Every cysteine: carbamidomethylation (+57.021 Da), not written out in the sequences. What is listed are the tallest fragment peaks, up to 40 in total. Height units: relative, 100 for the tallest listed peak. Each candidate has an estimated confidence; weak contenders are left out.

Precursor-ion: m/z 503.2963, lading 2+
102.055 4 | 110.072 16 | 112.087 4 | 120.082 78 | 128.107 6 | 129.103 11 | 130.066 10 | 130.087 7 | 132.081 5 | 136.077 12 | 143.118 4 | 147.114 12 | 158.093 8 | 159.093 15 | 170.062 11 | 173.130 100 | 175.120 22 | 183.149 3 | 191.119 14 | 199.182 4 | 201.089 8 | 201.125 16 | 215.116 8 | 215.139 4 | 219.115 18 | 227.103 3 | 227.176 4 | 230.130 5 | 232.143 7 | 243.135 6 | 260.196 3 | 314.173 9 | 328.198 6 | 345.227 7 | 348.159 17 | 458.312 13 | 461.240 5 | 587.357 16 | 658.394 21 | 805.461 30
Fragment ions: 175.120 (y1), 232.143 (y2), 345.227 (y3), 458.312 (y4), 587.357 (y5), 658.394 (y6), 805.461 (y7), 201.125 (b2), 158.093 (y1-NH3), 215.116 (y2-NH3), 328.198 (y3-NH3), 173.130 (a2), 191.119 (internal FA-CO), 199.182 (internal LL-CO), 201.089 (internal AE), 215.139 (internal EL-CO), 219.115 (internal FA), 227.176 (internal LL), 243.135 (internal EL), 314.173 (internal AEL), 348.159 (internal FAE), 461.240 (internal IFAE), 102.055 (imm E), 112.087 (imm R-NH3), 120.082 (imm F)
Sequence: SIFAELLGR
Confidence in the match: very strong, 99%
Modifications: none | Matched intensity: 78% | Backbone bonds with an ion: 7 of 8 | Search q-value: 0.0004 | Neutral mass: 1004.578 Da | Order not shown by the fragments: S1-I2

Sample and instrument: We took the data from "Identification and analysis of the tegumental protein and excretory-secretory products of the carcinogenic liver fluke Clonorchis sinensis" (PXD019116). Organisms in this study: Rattus norvegicus and Clonorchis sinensis. Sample conditions: time: adult stage. Cleaved with trypsin. The experiment used LTQ Orbitrap Elite as its mass spectrometer.